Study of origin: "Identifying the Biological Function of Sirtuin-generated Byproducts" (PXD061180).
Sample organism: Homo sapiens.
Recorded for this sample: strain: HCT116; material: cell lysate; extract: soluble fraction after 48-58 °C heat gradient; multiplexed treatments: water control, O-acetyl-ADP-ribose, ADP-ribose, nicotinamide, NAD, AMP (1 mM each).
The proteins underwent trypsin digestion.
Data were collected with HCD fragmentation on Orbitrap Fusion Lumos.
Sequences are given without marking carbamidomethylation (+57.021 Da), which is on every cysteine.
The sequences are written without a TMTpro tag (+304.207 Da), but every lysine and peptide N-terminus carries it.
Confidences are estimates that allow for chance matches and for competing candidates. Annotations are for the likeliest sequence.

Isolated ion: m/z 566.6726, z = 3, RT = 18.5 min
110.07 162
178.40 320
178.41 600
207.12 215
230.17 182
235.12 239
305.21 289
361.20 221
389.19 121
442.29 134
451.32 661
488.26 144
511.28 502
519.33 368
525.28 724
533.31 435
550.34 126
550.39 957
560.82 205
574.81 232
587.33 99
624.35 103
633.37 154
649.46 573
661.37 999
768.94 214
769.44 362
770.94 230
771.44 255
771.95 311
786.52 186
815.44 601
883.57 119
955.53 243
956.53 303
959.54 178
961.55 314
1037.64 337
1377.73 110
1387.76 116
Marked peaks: 110.07 -> Imm-H; 207.12 -> int. PH-CO; 235.12 -> int. PH; 305.21 -> whole tag; 389.19 -> int. PGPH; 442.29 -> y5^2+; 451.32 -> y1; 488.26 -> int. PGPHV; 519.33 -> y7^2+; 525.28 -> b7^2+; 533.31 -> b2; 550.39 -> y2; 574.81 -> b8^2+; 587.33 -> int. PGPHVV; 624.35 -> b9^2+; 633.37 -> a3; 649.46 -> y3; 661.37 -> b3; 786.52 -> y4; 815.44 -> b5; 883.57 -> y5; 1037.64 -> y7
Peptide matches:
- PMQPGPHVVK (confident)
Modified residues: only the fixed ones; Molecular formula: C65[13C]14H130N16[15N]4O18S; Calculated mass: 1696.9944 Da; Error: +0.9 ppm; Intensity explained: 62%; Backbone bonds with an ion: 7 of 9; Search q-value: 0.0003; From protein: Filamin-B (FLNB, O75369); Position in protein: 420-429; Species: Homo sapiens; Neutral mass: 1696.996 Da; Residues the ladder does not order: P1-M2, P4-G5